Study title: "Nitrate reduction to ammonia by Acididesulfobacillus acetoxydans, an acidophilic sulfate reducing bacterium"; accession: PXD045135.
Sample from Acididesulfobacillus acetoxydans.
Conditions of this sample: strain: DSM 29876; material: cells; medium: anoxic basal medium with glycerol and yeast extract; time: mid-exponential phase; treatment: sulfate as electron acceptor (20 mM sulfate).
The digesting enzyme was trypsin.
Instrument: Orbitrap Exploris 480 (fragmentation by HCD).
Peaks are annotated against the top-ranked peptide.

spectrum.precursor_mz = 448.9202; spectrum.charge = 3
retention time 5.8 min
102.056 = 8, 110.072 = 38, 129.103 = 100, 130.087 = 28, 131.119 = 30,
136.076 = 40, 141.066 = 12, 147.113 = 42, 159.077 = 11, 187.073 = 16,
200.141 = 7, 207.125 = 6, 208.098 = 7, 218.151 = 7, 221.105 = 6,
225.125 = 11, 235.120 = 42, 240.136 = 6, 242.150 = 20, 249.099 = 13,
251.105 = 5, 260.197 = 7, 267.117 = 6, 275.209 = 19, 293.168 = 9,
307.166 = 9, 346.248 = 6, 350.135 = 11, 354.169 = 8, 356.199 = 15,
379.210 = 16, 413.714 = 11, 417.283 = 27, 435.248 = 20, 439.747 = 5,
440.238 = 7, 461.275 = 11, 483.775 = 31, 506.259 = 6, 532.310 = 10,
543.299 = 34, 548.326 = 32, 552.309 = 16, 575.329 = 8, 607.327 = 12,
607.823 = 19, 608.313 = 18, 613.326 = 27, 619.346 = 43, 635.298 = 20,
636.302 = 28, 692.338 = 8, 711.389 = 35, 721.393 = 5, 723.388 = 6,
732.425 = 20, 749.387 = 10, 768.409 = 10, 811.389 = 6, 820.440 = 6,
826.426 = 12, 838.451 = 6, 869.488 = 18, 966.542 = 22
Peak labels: 147.113 (y1) | 275.209 (y2) | 461.275 (y4) | 532.310 (y5) | 619.346 (y6) | 732.425 (y7) | 869.488 (y8) | 435.248 (y8^2+) | 966.542 (y9) | 483.775 (y9^2+) | 552.309 (y10^2+) | 242.150 (b2) | 379.210 (b3) | 613.326 (b5) | 307.166 (b5^2+) | 129.103 (y1-18) | 130.087 (y1-17) | 543.299 (y10-18^2+) | 607.327 (y11-18^2+) | 607.823 (y11-17^2+) | 225.125 (b2-17) | 141.066 (int. SA-18) | 159.077 (int. SA) | 187.073 (int. GE) | 207.125 (int. HP-28) | 235.120 (int. HP) | 102.056 (imm(E)) | 110.072 (imm(H))
Sequences that fit:
* LQHPHISAGEKK (confidence 99%)
Mods: none
Theoretical neutral mass: 1343.7310 Da
Share of listed intensity explained: 59%
Bonds covered: 9 of 11
Source protein: ATP synthase subunit delta (atpH, A0A8S0W6C7)
Neutral mass: 1343.739 Da